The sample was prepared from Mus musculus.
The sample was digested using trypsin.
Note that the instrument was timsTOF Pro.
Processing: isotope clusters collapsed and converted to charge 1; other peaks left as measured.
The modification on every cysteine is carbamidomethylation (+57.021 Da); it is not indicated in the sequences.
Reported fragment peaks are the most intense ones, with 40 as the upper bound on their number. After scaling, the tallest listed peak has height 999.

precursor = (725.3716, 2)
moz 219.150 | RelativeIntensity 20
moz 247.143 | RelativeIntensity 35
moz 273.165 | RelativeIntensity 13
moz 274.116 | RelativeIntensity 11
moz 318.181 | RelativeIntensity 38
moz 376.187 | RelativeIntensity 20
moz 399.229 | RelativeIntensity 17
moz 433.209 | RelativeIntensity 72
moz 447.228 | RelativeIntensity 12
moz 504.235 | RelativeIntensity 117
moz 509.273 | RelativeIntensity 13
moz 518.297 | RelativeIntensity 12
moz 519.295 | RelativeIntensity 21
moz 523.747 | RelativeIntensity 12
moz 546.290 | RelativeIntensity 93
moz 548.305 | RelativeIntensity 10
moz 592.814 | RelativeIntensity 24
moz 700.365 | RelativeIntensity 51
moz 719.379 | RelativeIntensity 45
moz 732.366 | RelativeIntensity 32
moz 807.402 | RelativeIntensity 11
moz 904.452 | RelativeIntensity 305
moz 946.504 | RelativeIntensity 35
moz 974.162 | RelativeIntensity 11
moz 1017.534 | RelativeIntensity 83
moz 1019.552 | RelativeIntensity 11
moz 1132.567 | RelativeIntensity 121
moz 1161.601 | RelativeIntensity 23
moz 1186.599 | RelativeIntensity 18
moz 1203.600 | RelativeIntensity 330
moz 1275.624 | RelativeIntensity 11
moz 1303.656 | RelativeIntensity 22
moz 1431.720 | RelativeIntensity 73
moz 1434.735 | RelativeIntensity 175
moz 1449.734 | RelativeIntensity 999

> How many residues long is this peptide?
Residue count: 11.

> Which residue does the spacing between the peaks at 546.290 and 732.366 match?
The peaks are 186.076 apart, matching tryptophan (W) with residue mass 186.079.

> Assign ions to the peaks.
y4 (504.235), y6 (904.452), y7 (1017.534), y7 2+ (509.273), y8 (1132.567), y9 (1203.600), b2 (247.143), b3 (318.181), b4 (433.209), b5 (546.290), b6 (732.366), b7 (946.504), b10 (1275.624), y5-H2O (700.365), a2 (219.150), a5 (518.297), parent (1449.734)

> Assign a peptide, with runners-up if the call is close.
* FVADLWK[hydroxyisobutyryl]DVDR, probability 90%

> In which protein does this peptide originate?
Myosin-11 (Myh11, O08638), residues 614 to 624.

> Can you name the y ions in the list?
y4, y6, y7, y8 and y9.